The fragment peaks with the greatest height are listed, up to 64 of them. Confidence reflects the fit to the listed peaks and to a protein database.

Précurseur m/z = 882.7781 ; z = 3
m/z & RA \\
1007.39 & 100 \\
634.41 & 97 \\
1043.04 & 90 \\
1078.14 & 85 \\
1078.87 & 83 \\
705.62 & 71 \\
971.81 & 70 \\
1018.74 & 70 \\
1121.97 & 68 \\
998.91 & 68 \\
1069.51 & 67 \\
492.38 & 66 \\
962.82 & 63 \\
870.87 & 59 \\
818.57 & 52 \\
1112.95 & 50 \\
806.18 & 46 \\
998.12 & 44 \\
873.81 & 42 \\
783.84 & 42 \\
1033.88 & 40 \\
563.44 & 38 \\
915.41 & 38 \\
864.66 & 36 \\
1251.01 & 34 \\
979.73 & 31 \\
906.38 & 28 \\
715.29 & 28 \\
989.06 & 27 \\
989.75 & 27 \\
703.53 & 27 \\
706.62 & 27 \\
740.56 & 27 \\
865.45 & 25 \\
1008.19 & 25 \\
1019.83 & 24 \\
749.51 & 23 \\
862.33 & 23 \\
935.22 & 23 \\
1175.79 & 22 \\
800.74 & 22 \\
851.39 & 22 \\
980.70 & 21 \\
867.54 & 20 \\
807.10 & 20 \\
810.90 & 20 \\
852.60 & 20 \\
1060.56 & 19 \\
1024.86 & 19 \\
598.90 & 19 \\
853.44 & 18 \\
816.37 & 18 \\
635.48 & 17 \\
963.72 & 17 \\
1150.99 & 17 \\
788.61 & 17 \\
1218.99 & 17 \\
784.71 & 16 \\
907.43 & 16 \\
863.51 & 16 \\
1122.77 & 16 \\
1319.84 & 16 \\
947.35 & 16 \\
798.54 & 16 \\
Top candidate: HLM[Oxidation]TVAELSESLTSIEAIAAASEEK (99%)
Mods: oxidation on M3
Chemical formula: C112H188N28O43S
Bonds covered: 12 of 24
Order taken from the database: H1-A6, L8-L12, S14-I15, E16-A17
What each peak is: 492.38: y4; 563.44: y5; 634.41: y6; 635.48: y6+i; 705.62: y7; 706.62: y7+i; 715.29: b13^2; 749.51: b14-H2O^2; 798.54: b7; 818.57: y8; 915.41: b17^2; 971.81: b18^2; 989.75: y19^2; 1007.39: b19^2; 1018.74: y10; 1019.83: y10+i; 1078.14: b21^2; 1121.97: b22^2; 1251.01: b24^2; 1319.84: y13

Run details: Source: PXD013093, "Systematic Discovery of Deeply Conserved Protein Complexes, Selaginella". The material is from Selaginella moellendorffii. Proteins were subjected to digestion with trypsin. Measurements were performed with Orbitrap Fusion Lumos as the instrument. Fragment m/z values are accurate only to about 0.5.